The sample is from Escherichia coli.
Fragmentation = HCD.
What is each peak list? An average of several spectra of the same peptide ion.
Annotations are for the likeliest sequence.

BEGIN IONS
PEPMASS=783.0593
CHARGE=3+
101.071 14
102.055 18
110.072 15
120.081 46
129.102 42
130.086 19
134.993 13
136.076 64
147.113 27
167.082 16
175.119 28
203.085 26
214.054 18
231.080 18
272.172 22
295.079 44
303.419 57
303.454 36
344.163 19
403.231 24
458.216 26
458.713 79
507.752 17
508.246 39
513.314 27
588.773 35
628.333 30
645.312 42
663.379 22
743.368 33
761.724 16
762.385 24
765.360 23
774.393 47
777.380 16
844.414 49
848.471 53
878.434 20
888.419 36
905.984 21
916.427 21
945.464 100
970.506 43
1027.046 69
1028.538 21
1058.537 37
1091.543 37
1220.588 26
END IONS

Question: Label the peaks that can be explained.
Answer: 175.12 (y_1 +R); 272.17 (y_2 +P); 513.31 (y_4 +QL); 628.33 (y_5 +D); 743.37 (y_6 +D); 844.41 (y_7 +T); 945.46 (y_8 +T); 1058.54 (y_9 +I); 848.47 (y_15 2+); 905.98 (y_16 2+ +D); 970.51 (y_17 2+ +E); 1027.05 (y_18 2+ +L); 295.08 (b_2 +M[+15.9949]M[+15.9949]); 588.77 (b_10 2+); 645.31 (b_11 2+ +L); 231.08 (b_2-CH4SO); 344.16 (b_3-CH4SO); 761.72 (prec-CH4SO 3+); 777.38 (prec-NH3 3+); 101.07 (imm. Q); 102.06 (imm. E)

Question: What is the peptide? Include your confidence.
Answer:
* M[+15.9949]M[+15.9949]LEDARPSLLITTDDQLPR (prob. 99%)

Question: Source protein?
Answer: Enterobactin synthase component F (entF, P11454), residues 546 to 565.